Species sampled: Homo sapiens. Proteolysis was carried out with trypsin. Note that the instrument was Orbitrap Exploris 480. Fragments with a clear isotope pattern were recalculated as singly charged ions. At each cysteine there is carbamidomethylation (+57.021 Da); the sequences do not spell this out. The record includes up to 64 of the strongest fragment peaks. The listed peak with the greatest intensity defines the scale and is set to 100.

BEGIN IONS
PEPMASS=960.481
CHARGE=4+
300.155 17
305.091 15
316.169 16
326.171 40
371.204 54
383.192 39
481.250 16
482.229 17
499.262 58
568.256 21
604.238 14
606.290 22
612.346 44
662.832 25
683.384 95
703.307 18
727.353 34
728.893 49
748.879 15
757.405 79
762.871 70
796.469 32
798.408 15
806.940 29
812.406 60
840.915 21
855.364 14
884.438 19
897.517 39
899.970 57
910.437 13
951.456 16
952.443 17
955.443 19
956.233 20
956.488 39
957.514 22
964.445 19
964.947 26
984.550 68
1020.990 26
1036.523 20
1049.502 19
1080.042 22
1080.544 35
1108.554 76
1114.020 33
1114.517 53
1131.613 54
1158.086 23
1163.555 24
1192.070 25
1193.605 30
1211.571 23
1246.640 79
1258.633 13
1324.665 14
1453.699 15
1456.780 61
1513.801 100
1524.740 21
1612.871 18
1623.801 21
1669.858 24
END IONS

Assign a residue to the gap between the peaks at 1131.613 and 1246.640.
The observed gap, 115.027, agrees with the residue mass of aspartate (D), 115.027.

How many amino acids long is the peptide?
A total of 36 residues.

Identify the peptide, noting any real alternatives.
  MAIN(deam)HTGEKEVLEAVGSCLGEVGPIDFSTIAIQHSK (95%)

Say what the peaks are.
y3 at 371.204; y4 at 499.262; y5 at 612.346; y6 at 683.384; y7 at 796.469; y8 at 897.517; y9 at 984.550; y10 at 1131.613; y11 at 1246.640; y13 at 1456.780; y13++ at 728.893; y14 at 1513.801; y14++ at 757.405; y15 at 1612.871; y15++ at 806.940; y17++ at 899.970; y19++ at 1036.523; y20++ at 1080.042; y21++ at 1108.554; y22++ at 1158.086; y23++ at 1193.605; b3 at 316.169; b5 at 568.256; b8 at 855.364; b11 at 1211.571; b11++ at 606.290; b12 at 1324.665; b12++ at 662.832; b13 at 1453.699; b13++ at 727.353; b14 at 1524.740; b14++ at 762.871; b15 at 1623.801; b15++ at 812.406; b16++ at 840.915; b17++ at 884.438; b18++ at 964.445; b19++ at 1020.990; b20++ at 1049.502; b21++ at 1114.020; b22++ at 1163.555; b23++ at 1192.070; y4-H2O at 481.250; b18-H2O++ at 955.443; AIN(deam) internal at 300.155; GSC internal at 305.091; PID internal at 326.171; EVGP internal at 383.192; b18++ M+1 at 964.947; y20++ M+1 at 1080.544; b21++ M+1 at 1114.517

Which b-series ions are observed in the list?
b3, b5, b8, b11, b12, b13, b14, b15, b16, b17, b18, b19, b20, b21, b22 and b23.

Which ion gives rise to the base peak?
At m/z 1513.801 the ion is y14, which denotes the last 14 residues (GPIDFSTIAIQHSK), charge 1+.